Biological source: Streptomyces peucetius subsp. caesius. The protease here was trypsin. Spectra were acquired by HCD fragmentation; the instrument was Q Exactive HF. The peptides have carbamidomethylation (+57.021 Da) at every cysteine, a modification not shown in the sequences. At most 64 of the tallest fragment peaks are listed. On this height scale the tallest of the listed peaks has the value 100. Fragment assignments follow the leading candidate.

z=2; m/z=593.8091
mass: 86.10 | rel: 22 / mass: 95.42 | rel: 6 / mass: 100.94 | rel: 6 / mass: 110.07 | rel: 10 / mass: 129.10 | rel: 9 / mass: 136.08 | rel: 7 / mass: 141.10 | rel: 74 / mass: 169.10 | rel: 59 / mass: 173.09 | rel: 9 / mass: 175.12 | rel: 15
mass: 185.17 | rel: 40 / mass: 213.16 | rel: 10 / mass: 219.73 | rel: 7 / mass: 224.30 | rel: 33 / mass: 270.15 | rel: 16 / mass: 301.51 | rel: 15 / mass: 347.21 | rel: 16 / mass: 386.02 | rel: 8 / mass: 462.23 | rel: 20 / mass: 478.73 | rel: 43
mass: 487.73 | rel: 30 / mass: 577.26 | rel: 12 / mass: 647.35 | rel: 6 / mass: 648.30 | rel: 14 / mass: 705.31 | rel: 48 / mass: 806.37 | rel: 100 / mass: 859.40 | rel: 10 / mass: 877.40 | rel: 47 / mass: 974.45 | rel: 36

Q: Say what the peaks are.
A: y1 (175.12), y3 (347.21), y4 (462.23), y5 (577.26), y6 (648.30), y7 (705.31), y8 (806.37), y9 (877.40), y10 (974.45), y10^2 (487.73), b2 (213.16), y9-18 (859.40), y10-18^2 (478.73), a2 (185.17), int. PA-28 (141.10), int. PA (169.10), int. AT (173.09), int. PAT (270.15), immonium L/I (86.10)

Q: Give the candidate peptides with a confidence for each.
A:
* LVPATGADDTAR - confident

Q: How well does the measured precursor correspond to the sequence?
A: The calculated m/z is 593.8068, so the error is +3.9 ppm.